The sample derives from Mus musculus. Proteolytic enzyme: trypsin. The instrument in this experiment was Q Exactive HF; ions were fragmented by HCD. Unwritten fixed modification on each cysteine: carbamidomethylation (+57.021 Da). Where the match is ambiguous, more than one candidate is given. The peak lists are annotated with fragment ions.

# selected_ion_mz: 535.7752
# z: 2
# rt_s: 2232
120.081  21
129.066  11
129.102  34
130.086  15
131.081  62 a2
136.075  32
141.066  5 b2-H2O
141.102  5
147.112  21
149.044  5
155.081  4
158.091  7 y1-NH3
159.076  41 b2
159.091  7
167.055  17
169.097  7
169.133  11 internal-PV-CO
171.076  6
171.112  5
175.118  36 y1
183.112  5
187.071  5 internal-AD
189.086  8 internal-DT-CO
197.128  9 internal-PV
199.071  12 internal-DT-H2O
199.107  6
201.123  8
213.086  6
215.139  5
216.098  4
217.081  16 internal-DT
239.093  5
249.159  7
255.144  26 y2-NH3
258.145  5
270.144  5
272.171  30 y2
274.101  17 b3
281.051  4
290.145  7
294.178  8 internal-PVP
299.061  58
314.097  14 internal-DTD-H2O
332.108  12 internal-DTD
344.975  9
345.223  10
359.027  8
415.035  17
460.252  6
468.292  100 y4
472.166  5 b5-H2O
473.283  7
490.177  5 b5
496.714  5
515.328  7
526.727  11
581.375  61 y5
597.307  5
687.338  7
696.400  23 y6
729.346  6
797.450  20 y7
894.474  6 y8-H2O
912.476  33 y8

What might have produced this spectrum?
1. SADTDLPVPR: 99%

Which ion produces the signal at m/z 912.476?
m/z: 912.476 | Ion: y8 | Description: the last 8 residues (DTDLPVPR), charge 1+

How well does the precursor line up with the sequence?
Taking 535.7775 as the calculated m/z, the error equals -4.2 ppm.